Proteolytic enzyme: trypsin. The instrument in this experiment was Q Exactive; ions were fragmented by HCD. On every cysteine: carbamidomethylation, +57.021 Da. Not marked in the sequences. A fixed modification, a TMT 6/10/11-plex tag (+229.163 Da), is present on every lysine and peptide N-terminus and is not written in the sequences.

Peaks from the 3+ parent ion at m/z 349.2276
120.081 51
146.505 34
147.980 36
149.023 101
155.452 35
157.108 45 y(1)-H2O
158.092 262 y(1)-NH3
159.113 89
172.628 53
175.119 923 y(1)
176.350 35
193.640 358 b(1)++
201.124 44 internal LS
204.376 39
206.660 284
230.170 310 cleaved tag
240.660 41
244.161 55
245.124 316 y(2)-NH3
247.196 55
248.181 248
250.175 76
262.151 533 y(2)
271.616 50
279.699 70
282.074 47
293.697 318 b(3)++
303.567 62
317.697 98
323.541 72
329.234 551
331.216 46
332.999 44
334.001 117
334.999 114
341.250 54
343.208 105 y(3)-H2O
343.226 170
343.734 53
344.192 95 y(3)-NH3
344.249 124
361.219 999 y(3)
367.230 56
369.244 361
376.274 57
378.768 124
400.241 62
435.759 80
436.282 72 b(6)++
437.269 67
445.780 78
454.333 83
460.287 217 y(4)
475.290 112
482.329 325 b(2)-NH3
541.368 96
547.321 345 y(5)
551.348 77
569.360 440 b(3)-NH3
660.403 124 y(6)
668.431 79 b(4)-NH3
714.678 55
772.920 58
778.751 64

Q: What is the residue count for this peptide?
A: Number of residues: 7.

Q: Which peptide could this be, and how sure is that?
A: RLSVVSR
Match probability: 0.99

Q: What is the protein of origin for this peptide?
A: RNA-binding protein 45 (RBM45, Q8IUH3), residues 249 to 255.

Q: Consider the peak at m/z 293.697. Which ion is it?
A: Ion b(3)++ is the peak at m/z 293.697: the first 3 residues (RLS), charge 2+.